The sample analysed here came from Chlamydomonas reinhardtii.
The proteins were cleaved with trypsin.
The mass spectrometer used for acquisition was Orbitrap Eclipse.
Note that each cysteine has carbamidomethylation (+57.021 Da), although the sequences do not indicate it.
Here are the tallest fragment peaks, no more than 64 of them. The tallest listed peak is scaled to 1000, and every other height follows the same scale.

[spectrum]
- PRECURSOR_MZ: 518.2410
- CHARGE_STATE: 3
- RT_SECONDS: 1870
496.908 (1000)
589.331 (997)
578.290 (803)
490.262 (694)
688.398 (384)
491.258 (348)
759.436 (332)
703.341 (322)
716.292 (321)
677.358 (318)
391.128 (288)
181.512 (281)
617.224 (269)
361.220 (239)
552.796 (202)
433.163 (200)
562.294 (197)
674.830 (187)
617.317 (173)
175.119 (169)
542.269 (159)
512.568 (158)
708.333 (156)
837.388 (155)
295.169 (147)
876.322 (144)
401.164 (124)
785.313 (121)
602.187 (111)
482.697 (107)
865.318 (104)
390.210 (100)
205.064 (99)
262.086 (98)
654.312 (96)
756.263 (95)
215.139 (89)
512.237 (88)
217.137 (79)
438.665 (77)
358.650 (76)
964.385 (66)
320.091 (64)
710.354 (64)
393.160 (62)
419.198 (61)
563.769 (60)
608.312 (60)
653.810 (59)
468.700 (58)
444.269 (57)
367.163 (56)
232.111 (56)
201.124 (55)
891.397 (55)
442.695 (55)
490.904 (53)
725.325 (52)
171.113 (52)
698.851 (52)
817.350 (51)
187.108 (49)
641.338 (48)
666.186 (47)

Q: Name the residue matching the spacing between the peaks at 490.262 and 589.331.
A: The two peaks differ by 99.069; this matches valine (V), residue mass 99.068.

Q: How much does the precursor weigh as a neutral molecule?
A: Neutral mass: 1551.701 Da; formula: (m/z − 1.00728) × 3.

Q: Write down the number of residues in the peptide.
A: The peptide is 14 residues long.

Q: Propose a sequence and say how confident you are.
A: M(ox)GDEGCKAVVESVR [very strong]

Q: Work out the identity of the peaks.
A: 496.908 [precursor-CH4SO^3] | 589.331 [y5] | 490.262 [y4] | 688.398 [y6] | 759.436 [y7] | 703.341 [y13^2] | 361.220 [y3] | 552.796 [y10^2] | 433.163 [b8^2] | 674.830 [y12^2] | 617.317 [y11^2] | 175.119 [y1] | 512.568 [precursor-NH3^3] | 295.169 [y5^2] | 602.187 [b6-CH4SO] | 482.697 [b9^2] | 865.318 [b8] | 205.064 [b2] | 512.237 [precursor-H2O^3] | 964.385 [b9] | 320.091 [b3] | 608.312 [y11-H2O^2] | 444.269 [y8^2] | 171.113 [internal AV] | 187.108 [internal SV] | 666.186 [b6]

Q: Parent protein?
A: Dynein regulatory complex subunit 5 (DRC5, A8HMZ4), residues 279 to 292 (other genes whose proteins hold it: 1).

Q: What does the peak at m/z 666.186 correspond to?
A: The m/z 666.186 peak is b6, meaning the first 6 residues (MGDEGC), charge 1+.

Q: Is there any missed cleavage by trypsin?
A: Missed after K7; count 1.